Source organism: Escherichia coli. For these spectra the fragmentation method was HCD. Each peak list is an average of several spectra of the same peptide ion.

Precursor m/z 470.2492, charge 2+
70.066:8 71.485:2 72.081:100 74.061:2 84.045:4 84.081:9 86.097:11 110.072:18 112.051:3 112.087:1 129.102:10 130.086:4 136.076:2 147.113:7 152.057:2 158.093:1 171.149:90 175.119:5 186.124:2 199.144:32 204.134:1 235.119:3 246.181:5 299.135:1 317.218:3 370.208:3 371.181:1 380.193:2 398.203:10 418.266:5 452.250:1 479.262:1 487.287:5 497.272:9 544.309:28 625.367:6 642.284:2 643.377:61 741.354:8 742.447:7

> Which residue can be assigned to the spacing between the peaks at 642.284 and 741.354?
Gap 99.070: valine (V), residue mass 99.068.

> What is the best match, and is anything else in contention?
1. VVVGS(ph)TAVK [strong]

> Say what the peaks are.
72.081 -> imm V, 171.149 -> a2, 643.377 -> y7-H3PO4, 199.144 -> b2, 544.309 -> y6-H3PO4, 129.102 -> y1-H2O, 84.081 -> imm K-NH3, 741.354 -> y7, 147.113 -> y1, 742.447 -> y8-H3PO4, 487.287 -> y5-H3PO4, 418.266 -> y4, 246.181 -> y2, 130.086 -> y1-NH3, 317.218 -> y3, 642.284 -> y6, 74.061 -> imm T, 371.181 -> y7 2+

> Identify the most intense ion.
m/z: 72.081 | Ion: imm V | Description: the immonium ion of valine

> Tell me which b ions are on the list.
b2.

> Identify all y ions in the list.
y1, y2, y3, y4, y6 and y7.